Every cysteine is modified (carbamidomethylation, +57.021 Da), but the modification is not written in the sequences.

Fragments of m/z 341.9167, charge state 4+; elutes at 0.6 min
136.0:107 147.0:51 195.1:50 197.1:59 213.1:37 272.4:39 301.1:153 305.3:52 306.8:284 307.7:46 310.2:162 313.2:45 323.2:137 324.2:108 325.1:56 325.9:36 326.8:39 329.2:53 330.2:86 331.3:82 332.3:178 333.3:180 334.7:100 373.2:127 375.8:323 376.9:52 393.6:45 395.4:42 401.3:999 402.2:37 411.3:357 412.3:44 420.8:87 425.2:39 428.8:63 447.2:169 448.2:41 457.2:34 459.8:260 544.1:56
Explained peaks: 136.0 is imm(Y), 306.8 is y8+++, 310.2 is y5++, 375.8 is y6++, 401.3 is y11+++, 411.3 is y7++, 447.2 is b4+, 448.2 is b4+ iso1, 459.8 is y8++, 544.1 is b5+
Possible sequences:
1) YPDAPAMHVAHR, high, 90%
Modifications: none; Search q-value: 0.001; Observed mass: 1363.638 Da; Residues whose order the peaks leave open: P2-A4, H8-R12

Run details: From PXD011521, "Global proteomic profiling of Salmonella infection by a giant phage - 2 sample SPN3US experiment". Proteolysis: trypsin. Acquired on LTQ Orbitrap Velos. Fragment masses are of low resolution, good to about 0.5 m/z.